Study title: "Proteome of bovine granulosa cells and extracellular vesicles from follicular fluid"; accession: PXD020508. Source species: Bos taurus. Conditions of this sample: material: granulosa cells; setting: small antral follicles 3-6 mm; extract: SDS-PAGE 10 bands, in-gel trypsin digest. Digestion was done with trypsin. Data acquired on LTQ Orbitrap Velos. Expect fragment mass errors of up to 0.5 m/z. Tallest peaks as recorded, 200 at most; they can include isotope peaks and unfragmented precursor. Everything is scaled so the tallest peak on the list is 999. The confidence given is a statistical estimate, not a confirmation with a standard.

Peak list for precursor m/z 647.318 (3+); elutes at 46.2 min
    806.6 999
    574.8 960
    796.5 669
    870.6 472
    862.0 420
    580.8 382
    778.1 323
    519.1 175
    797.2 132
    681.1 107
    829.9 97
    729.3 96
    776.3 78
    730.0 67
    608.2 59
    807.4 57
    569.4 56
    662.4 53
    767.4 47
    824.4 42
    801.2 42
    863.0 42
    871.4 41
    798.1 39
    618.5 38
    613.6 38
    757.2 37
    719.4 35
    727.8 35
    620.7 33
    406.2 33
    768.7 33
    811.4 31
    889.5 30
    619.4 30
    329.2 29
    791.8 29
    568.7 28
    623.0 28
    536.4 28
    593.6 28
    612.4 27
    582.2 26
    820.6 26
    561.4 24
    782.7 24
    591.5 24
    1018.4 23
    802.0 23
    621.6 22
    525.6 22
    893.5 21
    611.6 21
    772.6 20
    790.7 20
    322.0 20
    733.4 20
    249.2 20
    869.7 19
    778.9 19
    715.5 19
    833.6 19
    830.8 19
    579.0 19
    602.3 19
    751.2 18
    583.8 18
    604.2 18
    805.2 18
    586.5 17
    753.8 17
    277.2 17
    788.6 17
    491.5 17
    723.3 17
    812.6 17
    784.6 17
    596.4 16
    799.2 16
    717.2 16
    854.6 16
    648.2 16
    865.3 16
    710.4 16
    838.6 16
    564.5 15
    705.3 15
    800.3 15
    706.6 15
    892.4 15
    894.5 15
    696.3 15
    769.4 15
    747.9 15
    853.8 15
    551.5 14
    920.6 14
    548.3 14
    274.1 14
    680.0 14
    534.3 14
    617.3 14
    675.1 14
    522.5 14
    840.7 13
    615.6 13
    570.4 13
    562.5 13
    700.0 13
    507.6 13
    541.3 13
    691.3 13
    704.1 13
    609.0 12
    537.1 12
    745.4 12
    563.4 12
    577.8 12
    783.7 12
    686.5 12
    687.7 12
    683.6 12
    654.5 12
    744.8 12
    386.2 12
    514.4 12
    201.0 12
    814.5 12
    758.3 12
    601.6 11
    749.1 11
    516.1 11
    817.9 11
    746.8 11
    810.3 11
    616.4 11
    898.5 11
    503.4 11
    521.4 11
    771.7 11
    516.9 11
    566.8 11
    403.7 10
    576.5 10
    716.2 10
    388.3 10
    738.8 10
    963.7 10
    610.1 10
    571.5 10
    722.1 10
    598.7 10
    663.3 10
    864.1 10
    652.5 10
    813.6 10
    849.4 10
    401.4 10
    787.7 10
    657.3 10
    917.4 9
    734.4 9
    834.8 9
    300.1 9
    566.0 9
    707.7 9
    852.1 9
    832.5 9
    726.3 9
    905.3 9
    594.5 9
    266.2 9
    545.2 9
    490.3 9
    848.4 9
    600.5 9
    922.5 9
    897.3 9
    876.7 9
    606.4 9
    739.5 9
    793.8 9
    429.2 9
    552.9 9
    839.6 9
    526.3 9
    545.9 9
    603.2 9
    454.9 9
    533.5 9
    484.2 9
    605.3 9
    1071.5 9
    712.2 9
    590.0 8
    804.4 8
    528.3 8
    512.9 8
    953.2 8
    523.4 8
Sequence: TVQGPPSSDYIFERESK (prob. 0.99)
Calculated monoisotopic mass: 1938.9323 Da
Intensity explained: 32%
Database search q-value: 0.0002
Protein match: Ornithine aminotransferase, mitochondrial (OAT, Q3ZCF5)
Protein positions: 33-49
Taxon: Bos taurus
Measured neutral mass: 1938.932 Da
Residues the ladder does not order: T1-V2, S7-D9, Y10-K17
Matched peaks: 329.2: b3 | 519.1: y13^3 or y4 | 536.4: y8^2 | 580.8: y15^3 | 681.1: y11^2 | 729.3: y12^2 | 778.1: y13^2 | 806.6: y14^2 | 870.6: y15^2